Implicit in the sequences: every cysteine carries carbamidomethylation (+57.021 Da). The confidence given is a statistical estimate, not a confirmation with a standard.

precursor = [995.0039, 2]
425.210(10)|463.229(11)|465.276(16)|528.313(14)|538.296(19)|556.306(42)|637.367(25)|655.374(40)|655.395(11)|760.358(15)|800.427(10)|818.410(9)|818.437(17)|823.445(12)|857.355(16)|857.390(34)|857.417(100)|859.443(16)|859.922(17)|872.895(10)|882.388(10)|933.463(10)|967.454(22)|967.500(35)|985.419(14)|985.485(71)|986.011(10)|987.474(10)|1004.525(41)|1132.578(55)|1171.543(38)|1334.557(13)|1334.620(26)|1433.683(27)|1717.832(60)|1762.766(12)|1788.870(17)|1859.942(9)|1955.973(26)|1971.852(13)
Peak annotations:
463.23,y4
528.31,a6
538.30,b6-H2O
556.31,b6
637.37,b7-H2O
655.37,b7
760.36,y7
800.43,b8-H2O
818.44,b8
857.42,y8
967.45,y9-H2O
985.49,y9
1004.53,b9
1132.58,b10
1171.54,y10
1334.62,y11
1433.68,y12
1717.83,y15
1788.87,y16
Top hit: SLAQGVVYWQPPEAAMNK, very strong
Share of listed intensity explained: 68%
Backbone bonds with an ion: 9 of 17
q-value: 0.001
Observed mass: 1987.993 Da
Order taken from the database: S1-L2, Q4-V6, P12-A14, A15-K18

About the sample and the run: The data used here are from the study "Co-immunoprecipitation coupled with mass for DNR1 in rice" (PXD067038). Derived from Oryza sativa. Recorded for this sample: strain: Zhonghua 11; genotype: pAct::DNR1-Flag transgenic; treatment: anti-Flag co-immunoprecipitation of DNR1-Flag; extract: anti-Flag immunoprecipitate, gel band. Proteins were proteolysed with trypsin. Mass spectrometer autoflex, fragmentation CID.